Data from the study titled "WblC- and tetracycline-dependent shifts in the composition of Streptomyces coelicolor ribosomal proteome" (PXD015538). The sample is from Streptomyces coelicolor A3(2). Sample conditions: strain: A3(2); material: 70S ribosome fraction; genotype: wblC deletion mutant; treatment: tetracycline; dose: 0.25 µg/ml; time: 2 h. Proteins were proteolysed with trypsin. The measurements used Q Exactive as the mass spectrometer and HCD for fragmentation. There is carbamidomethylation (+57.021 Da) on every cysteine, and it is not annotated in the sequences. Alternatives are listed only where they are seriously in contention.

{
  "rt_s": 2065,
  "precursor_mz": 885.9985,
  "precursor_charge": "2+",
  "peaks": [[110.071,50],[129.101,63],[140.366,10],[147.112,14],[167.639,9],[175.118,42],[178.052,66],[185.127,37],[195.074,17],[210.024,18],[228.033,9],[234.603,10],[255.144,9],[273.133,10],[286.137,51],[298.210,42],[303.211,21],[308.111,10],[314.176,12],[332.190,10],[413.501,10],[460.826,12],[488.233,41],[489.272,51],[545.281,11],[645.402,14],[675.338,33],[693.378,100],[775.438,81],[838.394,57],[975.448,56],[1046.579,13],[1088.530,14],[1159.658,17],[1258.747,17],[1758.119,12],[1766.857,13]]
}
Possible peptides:
  GDLVQVITGKDKGKQGK 0.90
PTMs: none | Elemental formula: C76H135N23O25 | Mass error: -9.9 ppm | Share of listed intensity explained: 26% | Cleavages seen: 7 of 16 | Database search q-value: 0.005 | Taxon: Streptomyces coelicolor | Observed mass: 1769.982 Da
Peak annotations:
y1-18	129.10
y1	147.11
b3	286.14
y3	332.19
y6	645.40
b15-18^2	775.44
y10	1046.58
y11	1159.66
y12	1258.75